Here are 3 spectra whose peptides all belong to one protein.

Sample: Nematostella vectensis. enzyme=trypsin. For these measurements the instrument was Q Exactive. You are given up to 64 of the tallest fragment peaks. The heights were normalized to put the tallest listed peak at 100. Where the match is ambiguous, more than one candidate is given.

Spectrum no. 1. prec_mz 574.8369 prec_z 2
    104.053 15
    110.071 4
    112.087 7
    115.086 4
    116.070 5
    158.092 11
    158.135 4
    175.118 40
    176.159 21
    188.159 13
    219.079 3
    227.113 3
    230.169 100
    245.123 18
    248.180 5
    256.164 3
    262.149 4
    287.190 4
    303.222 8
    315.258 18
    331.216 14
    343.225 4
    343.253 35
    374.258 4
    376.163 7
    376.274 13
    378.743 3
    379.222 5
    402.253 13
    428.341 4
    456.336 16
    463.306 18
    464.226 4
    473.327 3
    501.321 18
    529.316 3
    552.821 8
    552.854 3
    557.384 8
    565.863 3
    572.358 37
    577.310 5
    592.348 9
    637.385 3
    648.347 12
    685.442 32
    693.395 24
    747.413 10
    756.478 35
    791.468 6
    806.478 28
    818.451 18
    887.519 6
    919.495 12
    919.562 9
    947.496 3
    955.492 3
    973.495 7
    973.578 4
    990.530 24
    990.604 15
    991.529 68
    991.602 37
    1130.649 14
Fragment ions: 175.118 y1 +R | 262.149 y2 +S | 464.226 y4 +AM | 577.310 y5 +L | 648.347 y6 +A | 747.413 y7 +V | 818.451 y8 +A | 331.216 b1 +[TMT6plex]-T | 402.253 b2 +A | 501.321 b3 +V | 572.358 b4 +A | 685.442 b5 +L | 756.478 b6 +A | 887.519 b7 +M | 158.092 y1-NH3 | 245.123 y2-NH3 | 376.163 y3-NH3 | 303.222 a1 | 374.258 a2 | 473.327 a3 | 256.164 internal-ALA | 104.053 imm M | 112.087 imm R-NH3 | 230.169 tag ion
Likeliest peptide: [TMT6plex]-TAVALAMSR
Assignment confidence: 99%

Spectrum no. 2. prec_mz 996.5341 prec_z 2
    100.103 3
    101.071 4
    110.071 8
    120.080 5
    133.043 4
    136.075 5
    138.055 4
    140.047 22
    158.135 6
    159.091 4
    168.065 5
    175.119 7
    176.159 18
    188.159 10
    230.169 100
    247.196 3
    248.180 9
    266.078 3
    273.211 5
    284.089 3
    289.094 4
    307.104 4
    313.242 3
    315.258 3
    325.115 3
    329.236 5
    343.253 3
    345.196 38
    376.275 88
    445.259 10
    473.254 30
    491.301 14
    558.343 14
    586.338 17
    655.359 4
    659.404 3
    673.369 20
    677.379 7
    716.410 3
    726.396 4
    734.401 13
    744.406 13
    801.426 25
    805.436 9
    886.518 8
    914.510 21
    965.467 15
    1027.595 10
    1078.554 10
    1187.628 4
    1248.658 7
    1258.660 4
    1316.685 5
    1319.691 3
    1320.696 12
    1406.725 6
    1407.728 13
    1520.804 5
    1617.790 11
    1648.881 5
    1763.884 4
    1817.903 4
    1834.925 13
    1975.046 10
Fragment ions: 376.275 y1 +K[TMT6plex] | 491.301 y2 +D | 677.379 y3 +W | 734.401 y4 +G | 805.436 y5 +A | 965.467 y6 +C[Carbamidomethyl] | 1078.554 y7 +I | 1248.658 y9 +GI | 1319.691 y10 +A | 1406.725 y11 +S | 345.196 b1 +[TMT6plex]-D | 473.254 b2 +Q | 586.338 b3 +L | 673.369 b4 +S | 744.406 b5 +A | 801.426 b6 +G | 914.510 b7 +I | 1027.595 b8 +I | 1187.628 b9 +C[Carbamidomethyl] | 1258.660 b10 +A | 655.359 b4-H2O | 726.396 b5-H2O | 445.259 a2 | 558.343 a3 | 716.410 a5 | 886.518 a7 | 289.094 internal-C[Carbamidomethyl]AG | 101.071 imm Q | 133.043 imm C(cam) | 159.091 imm W | 230.169 tag ion
Likeliest peptide: [TMT6plex]-DQLSAGIIC[Carbamidomethyl]AGWDK[TMT6plex]
Assignment confidence: 99%

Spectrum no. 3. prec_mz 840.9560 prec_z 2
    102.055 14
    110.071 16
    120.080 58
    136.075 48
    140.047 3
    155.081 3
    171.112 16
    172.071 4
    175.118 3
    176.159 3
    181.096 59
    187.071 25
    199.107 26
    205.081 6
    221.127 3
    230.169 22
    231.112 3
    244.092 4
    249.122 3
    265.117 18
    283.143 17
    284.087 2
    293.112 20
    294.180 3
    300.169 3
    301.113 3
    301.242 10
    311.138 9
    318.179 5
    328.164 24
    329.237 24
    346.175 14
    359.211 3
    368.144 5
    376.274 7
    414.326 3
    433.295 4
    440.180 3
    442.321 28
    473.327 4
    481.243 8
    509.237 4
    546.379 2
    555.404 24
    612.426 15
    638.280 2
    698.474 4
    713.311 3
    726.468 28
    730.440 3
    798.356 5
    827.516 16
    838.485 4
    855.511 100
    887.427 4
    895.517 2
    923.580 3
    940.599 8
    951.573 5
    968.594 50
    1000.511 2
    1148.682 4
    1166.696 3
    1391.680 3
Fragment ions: 205.081 y2 +EG | 368.144 y3 +Y | 713.311 y6 +PTF | 329.237 b1 +[TMT6plex]-V | 442.321 b2 +I | 555.404 b3 +L | 612.426 b4 +G | 726.468 b5 +N | 855.511 b6 +E | 968.594 b7 +L | 1166.696 b9 +PT | 187.071 y2-H2O | 838.485 b6-NH3 | 951.573 b7-NH3 | 1148.682 b9-H2O | 301.242 a1 | 414.326 a2 | 698.474 a5 | 827.516 a6 | 940.599 a7 | 171.112 internal-LG | 172.071 internal-GN | 181.096 internal-PT-H2O | 199.107 internal-PT | 221.127 internal-TF-CO | 231.112 internal-TF-H2O | 244.092 internal-NE | 249.122 internal-TF | 265.117 internal-YE-CO | 283.143 internal-FY-CO | 293.112 internal-YE | 301.113 internal-GNE | 311.138 internal-FY | 328.164 internal-PTF-H2O | 346.175 internal-PTF | 440.180 internal-FYE | 509.237 internal-PTFY | 638.280 internal-PTFYE | 102.055 imm E | 120.080 imm F | 136.075 imm Y | 230.169 tag ion
Likeliest peptide: [TMT6plex]-VILGNELPTFYEG
Assignment confidence: 99%

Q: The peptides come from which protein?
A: Proteasome subunit beta (NEMVEDRAFT_v1g101124, A7S1L2).

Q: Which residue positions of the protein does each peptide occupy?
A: DQLSAGIICAGWDK (89-102), TAVALAMSR (155-163), VILGNELPTFYEG (185-197).

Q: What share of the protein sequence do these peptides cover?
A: Of the 197 residues in the protein, the peptides cover 36, or 18%.